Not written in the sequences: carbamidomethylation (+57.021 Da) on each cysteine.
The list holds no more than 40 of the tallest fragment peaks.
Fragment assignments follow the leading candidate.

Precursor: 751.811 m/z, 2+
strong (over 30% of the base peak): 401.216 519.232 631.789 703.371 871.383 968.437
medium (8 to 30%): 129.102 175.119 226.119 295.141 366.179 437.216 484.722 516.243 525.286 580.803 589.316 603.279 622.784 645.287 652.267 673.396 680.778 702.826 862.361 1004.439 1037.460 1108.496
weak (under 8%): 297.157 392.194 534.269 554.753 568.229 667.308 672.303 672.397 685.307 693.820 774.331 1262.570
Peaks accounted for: {"175.119": "y1", "401.216": "y3", "516.243": "y4", "645.287": "y5", "774.331": "y6", "871.383": "y7", "968.437": "y8", "484.722": "y8++", "652.267": "y11++", "680.778": "y12++", "297.157": "b4", "1037.460": "y9-H3PO4", "519.232": "y9-H3PO4++", "1108.496": "y10-H3PO4", "554.753": "y10-H3PO4++", "603.279": "y11-H3PO4++", "1262.570": "y12-H3PO4", "631.789": "y12-H3PO4++", "667.308": "y13-H3PO4++", "437.216": "b6-H3PO4", "534.269": "b7-H3PO4", "1004.439": "b11-H3PO4", "702.826": "precursor-H3PO4++", "226.119": "int(AGP)", "568.229": "int(PPEED)"}
Sequences that fit:
* AAGPAS[Phospho]PPEEDPER: confident
Intensity explained: 73%; Backbone bonds with an ion: 10 of 13; Measured neutral mass: 1501.607 Da

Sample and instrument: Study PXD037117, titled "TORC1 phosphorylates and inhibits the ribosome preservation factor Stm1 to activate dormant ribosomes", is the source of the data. Species in the dataset: Saccharomyces cerevisiae and Homo sapiens. Conditions of this sample: extract: phosphopeptides (Fe(III)-IMAC enrichment). MS/MS acquired on Orbitrap Fusion Lumos.